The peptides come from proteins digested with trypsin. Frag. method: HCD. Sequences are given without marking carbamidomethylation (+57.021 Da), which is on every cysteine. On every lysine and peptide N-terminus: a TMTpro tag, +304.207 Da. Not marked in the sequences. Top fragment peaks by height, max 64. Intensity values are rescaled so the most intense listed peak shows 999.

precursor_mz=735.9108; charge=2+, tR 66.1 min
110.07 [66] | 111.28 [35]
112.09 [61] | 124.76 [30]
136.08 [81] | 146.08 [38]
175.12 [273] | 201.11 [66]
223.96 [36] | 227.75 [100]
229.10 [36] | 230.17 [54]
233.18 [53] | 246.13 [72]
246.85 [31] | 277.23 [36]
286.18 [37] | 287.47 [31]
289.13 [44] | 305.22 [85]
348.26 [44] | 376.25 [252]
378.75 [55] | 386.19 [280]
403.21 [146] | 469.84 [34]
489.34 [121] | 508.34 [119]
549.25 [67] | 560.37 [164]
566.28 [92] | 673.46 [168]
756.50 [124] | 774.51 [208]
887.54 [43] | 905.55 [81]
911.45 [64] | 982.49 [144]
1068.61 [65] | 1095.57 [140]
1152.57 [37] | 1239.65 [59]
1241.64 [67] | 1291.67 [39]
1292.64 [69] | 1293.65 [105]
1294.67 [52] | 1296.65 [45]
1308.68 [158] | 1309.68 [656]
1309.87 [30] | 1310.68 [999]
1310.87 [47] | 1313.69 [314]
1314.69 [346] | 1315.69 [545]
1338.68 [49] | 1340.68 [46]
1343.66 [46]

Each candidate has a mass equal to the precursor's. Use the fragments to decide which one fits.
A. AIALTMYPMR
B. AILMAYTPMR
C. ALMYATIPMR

Answer: A, AIALTMYPMR. b and y ion matches: 13 for A, 7 for B and 7 for C.

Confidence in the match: 99%
Fragment ions: {"Imm-R-NH3": 112.09, "Imm-Y": 136.08, "y1": 175.12, "int. ALT": 286.18, "y2-NH3": 289.13, "cleaved tag": 305.22, "a1": 348.26, "b1": 376.25, "y3-NH3": 386.19, "y3": 403.21, "b2": 489.34, "y4-NH3": 549.25, "b3": 560.37, "y4": 566.28, "b4": 673.46, "b5-H2O": 756.50, "b5": 774.51, "b6-H2O": 887.54, "b6": 905.55, "y7": 911.45, "y8": 982.49, "b7": 1068.61, "y9": 1095.57}